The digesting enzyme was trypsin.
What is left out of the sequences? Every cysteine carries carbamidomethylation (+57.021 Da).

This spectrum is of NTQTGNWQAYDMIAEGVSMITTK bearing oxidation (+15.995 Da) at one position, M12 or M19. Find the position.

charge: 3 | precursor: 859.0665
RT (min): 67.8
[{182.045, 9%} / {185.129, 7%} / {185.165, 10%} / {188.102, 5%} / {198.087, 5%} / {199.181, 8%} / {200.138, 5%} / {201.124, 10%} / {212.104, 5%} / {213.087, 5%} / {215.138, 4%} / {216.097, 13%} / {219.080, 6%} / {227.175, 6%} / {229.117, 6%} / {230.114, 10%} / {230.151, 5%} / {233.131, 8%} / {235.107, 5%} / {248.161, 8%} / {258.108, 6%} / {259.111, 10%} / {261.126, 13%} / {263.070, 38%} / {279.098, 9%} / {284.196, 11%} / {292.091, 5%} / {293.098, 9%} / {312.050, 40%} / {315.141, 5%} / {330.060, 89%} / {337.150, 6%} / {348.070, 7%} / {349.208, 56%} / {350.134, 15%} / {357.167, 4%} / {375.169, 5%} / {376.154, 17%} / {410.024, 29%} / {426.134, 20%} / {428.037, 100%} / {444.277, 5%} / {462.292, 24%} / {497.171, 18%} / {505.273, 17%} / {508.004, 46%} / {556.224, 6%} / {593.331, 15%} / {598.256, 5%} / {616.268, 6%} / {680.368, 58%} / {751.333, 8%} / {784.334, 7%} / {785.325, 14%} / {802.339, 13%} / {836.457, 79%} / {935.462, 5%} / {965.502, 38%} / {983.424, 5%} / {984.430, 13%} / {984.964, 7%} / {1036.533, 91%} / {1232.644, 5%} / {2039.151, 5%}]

The modification is placed on M12, which gives NTQTGNWQAYDM[Oxidation]IAEGVSMITTK. Agreement with y6+ at 680.368, y8+ at 836.457 and y10+ at 1036.533 is found for M12 but not for M19.

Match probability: 99%
Fragment annotation:
1036.533  y10+
836.457  y8+
680.368  y6+
349.208  y3+
965.502  y9+
263.070  int DM[Oxidation]
462.292  y4+
426.134  int YDM[Oxidation]
497.171  int AYDM[Oxidation]
376.154  int DM[Oxidation]I
593.331  y5+
350.134  int AYD
785.325  b7-NH3+
802.339  b7+
216.097  b2+
261.126  int M[Oxidation]I
230.114  int TQ
279.098  int YD
233.131  int M[Oxidation]I-CO
248.161  y2+
784.334  b7-H2O+
185.129  int IA
258.108  int AEG
219.080  int SM
616.268  b6+
598.256  b6-H2O+
188.102  a2+
212.104  int TQ-H2O
198.087  b2-H2O+
983.424  b9-H2O+
230.151  y2-H2O+
444.277  y4-H2O+
235.107  int AY
375.169  int GVSM
215.138  int IT